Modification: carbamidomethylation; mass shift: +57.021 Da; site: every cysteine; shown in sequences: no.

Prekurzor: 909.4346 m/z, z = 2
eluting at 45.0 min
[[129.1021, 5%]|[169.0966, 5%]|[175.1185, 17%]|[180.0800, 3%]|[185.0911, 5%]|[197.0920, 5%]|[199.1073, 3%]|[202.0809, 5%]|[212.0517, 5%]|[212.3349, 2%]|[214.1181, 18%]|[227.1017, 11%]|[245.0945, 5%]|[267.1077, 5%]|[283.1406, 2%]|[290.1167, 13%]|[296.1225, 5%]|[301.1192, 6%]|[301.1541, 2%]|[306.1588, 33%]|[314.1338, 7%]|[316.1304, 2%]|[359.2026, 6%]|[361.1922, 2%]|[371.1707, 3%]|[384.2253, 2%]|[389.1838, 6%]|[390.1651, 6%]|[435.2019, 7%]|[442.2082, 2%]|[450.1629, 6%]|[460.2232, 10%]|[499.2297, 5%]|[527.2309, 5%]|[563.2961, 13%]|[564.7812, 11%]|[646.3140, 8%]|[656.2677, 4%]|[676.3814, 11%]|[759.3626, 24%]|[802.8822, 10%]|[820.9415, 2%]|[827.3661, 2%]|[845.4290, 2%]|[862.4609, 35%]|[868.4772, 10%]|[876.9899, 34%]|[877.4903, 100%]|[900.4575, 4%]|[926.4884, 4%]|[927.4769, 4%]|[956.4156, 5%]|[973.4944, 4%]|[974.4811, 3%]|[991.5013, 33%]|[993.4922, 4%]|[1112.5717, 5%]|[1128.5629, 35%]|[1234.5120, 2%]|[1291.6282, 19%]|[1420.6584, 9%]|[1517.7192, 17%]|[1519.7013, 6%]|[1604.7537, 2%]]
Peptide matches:
1. VNSPEYHEWLKEMR (prob. 0.99)
Monoisotopic mass: 1816.8567 Da
Explained intensity: 60%
Cleavages seen: 12 of 13
Stretches of unproven order: V1-N2
Marked peaks:
  175.12 y1
  185.09 internal-SP
  197.09 b2-NH3
  199.11 internal-PE-CO
  202.08 internal-NS
  214.12 b2
  227.10 internal-PE
  267.11 internal-HE
  283.14 b3-H2O
  296.12 internal-SPE-H2O
  301.15 b3
  306.16 y2
  314.13 internal-SPE
  316.13 internal-EW
  389.18 internal-KEM
  390.17 internal-PEY
  435.20 y3
  563.30 y4
  564.78 y8^2
  646.31 y9^2
  656.27 internal-PEYHE
  676.38 y5
  759.36 y11^2
  802.88 y12^2
  827.37 b7
  845.43 y6-NH3
  862.46 y6
  956.42 b8
  973.49 y7-H2O
  974.48 y7-NH3
  991.50 y7
  1128.56 y8
  1291.63 y9
  1420.66 y10
  1517.72 y11
  1604.75 y12

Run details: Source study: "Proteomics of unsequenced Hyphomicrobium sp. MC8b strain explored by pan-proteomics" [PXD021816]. Origin (species): Hyphomicrobium sp. MC8b. Sample conditions: strain: MC8b; material: cells; medium: mineral minimal medium; time: exponential phase; genome: PRJEB40967. Peptides were generated by digestion with trypsin. Mass spectrometer: Q Exactive HF.